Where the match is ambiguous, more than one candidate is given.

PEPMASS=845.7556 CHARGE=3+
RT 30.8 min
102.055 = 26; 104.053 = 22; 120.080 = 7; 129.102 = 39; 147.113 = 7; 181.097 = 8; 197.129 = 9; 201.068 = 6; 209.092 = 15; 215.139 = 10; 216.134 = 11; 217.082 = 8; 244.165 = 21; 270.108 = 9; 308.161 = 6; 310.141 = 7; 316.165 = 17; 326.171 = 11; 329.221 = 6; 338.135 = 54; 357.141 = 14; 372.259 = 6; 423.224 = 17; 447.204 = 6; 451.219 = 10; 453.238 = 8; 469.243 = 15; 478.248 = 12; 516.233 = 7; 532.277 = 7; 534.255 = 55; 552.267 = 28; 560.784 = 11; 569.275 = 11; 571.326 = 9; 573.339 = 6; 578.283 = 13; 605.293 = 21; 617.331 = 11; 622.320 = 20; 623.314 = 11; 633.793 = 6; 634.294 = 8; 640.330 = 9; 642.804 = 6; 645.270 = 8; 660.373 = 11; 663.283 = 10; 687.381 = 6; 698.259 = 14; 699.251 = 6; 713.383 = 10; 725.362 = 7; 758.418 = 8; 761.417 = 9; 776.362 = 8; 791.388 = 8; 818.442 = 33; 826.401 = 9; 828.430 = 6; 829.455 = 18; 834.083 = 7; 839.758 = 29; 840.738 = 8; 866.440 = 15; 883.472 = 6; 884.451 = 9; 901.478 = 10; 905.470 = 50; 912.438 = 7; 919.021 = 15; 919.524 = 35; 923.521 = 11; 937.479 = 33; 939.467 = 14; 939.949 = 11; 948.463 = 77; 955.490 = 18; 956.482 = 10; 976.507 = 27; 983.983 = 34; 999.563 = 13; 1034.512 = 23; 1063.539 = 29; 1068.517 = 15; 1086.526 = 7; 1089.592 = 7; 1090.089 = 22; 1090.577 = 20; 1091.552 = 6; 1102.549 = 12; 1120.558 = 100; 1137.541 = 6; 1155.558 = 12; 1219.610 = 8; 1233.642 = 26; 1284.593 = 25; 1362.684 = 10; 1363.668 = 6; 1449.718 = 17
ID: QPELTAPFAMSEIGSASGTSSNKPK
Estimated probability: 99%
PTMs: none; Theoretical neutral mass: 2534.2323 Da; Mass error: +5.0 ppm; Matched intensity: 65%; Bonds covered: 20 of 24; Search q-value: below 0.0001; Protein: Polysaccharide export protein (Amuc_2077, B2UPB5); Location: 68-92; Neutral mass: 2534.245 Da
Labelled peaks: 102.06 is imm. E; 104.05 is imm. M; 120.08 is imm. F; 129.10 is y(1)-H2O; 147.11 is y(1); 197.13 is internal LT-H2O; 209.09 is b(2)-NH3; 215.14 is internal LT; 217.08 is internal SE; 244.17 is y(2); 316.17 is internal APF; 338.14 is b(3)-NH3; 372.26 is y(3); 447.20 is internal PFAM; 451.22 is b(4)-NH3; 453.24 is y(9)^2+; 532.28 is y(11)^2+; 552.27 is b(5)-NH3; 560.78 is y(12)^2+; 573.34 is y(5); 617.33 is y(13)^2+; 622.32 is b(6)-H2O; 640.33 is b(6); 660.37 is y(6); 663.28 is internal PFAMSE; 725.36 is y(15)^2+; 761.42 is y(7); 818.44 is y(8); 826.40 is y(17)^2+; 839.76 is precursor-H2O^3+; 866.44 is b(8)-H2O; 884.45 is b(8); 905.47 is y(9); 937.48 is b(9)-H2O; 939.47 is y(19)-H2O^2+; 939.95 is y(19)-NH3^2+; 948.46 is y(19)^2+; 955.49 is b(9); 976.51 is y(10); 983.98 is y(20)^2+; 1034.51 is y(21)^2+; 1063.54 is y(11); 1068.52 is b(10)-H2O; 1086.53 is b(10); 1102.55 is y(12)-H2O; 1120.56 is y(12); 1137.54 is b(23)-H2O^2+; 1155.56 is y(23)^2+; 1233.64 is y(13); 1284.59 is b(12)-H2O; 1362.68 is y(14); 1449.72 is y(15)

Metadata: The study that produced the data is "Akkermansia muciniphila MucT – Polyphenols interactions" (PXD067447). Sampled organism(s): Akkermansia muciniphila ATCC BAA-835. The sample: strain: MucT (ATCC BAA-835); material: cells; medium: basal medium; treatment: vehicle control; time: 12 h. Cleavage enzyme: trypsin. Instrument used: Orbitrap Exploris 480. Fragmentation used: HCD.